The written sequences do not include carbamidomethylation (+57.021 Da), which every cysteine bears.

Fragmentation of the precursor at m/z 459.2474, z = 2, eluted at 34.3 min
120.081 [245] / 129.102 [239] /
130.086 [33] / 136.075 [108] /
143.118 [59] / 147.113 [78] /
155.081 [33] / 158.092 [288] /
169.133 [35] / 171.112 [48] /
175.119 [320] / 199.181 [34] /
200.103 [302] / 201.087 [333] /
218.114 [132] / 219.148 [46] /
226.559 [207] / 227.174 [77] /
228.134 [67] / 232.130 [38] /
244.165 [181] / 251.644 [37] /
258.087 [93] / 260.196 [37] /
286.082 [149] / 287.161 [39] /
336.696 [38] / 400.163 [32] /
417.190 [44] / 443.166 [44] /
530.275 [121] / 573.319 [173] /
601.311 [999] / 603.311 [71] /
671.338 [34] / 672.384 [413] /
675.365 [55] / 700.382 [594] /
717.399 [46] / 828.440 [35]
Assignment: MRELAVQA, probability 0.99
Mods: none | Molecular formula: C38H68N12O12S | Mass error: +0.2 ppm | Share of listed intensity explained: 53% | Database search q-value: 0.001 | Neutral mass: 916.480 Da | Peptide ends: one end was not made by the enzyme | Residues whose order the peaks leave open: M1-E3
Peak annotations: {"200.103": "y2-18", "201.087": "y2-17", "218.114": "y2", "400.163": "b3-17", "417.190": "b3", "530.275": "b4", "573.319": "a5", "601.311": "b5", "672.384": "a6", "700.382": "b6", "828.440": "b7"}

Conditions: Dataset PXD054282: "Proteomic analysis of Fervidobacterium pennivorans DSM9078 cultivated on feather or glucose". Species sampled: Fervidobacterium pennivorans DSM 9078. Protein digestion was performed with trypsin. The mass spectrometer used for acquisition was Orbitrap Exploris 480.